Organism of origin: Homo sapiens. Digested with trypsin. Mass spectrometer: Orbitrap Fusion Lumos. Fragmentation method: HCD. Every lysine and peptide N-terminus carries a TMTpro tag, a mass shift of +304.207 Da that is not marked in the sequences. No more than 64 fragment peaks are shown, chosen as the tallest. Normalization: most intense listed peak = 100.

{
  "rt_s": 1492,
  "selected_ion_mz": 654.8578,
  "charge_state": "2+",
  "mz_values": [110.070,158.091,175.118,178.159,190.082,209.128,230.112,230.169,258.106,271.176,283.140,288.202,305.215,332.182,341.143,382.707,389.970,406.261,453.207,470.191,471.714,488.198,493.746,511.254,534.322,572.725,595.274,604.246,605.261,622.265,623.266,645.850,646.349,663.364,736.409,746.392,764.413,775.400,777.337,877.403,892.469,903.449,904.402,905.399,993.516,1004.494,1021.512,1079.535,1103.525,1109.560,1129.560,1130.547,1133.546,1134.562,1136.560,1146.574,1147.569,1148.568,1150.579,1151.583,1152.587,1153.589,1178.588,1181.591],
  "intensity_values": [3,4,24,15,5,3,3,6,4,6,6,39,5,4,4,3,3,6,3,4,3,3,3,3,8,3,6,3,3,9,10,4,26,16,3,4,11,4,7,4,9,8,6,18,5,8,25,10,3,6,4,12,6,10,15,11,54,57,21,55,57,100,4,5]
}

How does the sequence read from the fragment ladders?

The neutral mass calculated from the precursor m/z 654.8578 and charge 2+ is 1307.701 Da.

y series read C-terminus first; origin at water plus a proton (19.018):
y1 175.118: +156.100 = R
y2 288.202: +113.084 = L/I
y? 646.349: +358.147 = an unassigned stretch
y? 775.400: +129.051 = E
y? 903.449: +128.049 = Q
Subtract the last y ion from the whole peptide (MH+): 405.26 = T with the terminal +304.21

b series | from N-terminus | start H+ (1.007):
b1 406.261: +405.254 = T with the terminal +304.21
b2 534.322: +128.061 = Q
b3 663.364: +129.042 = E
b4 764.413: +101.049 = T
b5 892.469: +128.056 = Q
b6 1021.512: +129.043 = E
(MH+ - H2O) less the final b ion: 269.19 = a gap that may be L/I + R (this step gives no order)

Assigned peptide TQETQEIR, theoretical mass 1307.701 Da. The mass differences alone cannot distinguish L from I.

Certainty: 0.99
Assigned peaks: {"y(1)-NH3": 158.091, "y(1)": 175.118, "y(2)-NH3": 271.176, "y(2)": 288.202, "tag ion": 305.215, "b(1)": 406.261, "int(ETQE)": 488.198, "b(2)": 534.322, "parent-H2O^2+": 645.850, "y(5)": 646.349, "b(3)": 663.364, "b(4)-H2O": 746.392, "b(4)": 764.413, "y(6)": 775.400, "b(5)": 892.469, "y(7)": 903.449, "a(6)": 993.516, "b(6)-NH3": 1004.494, "b(6)": 1021.512}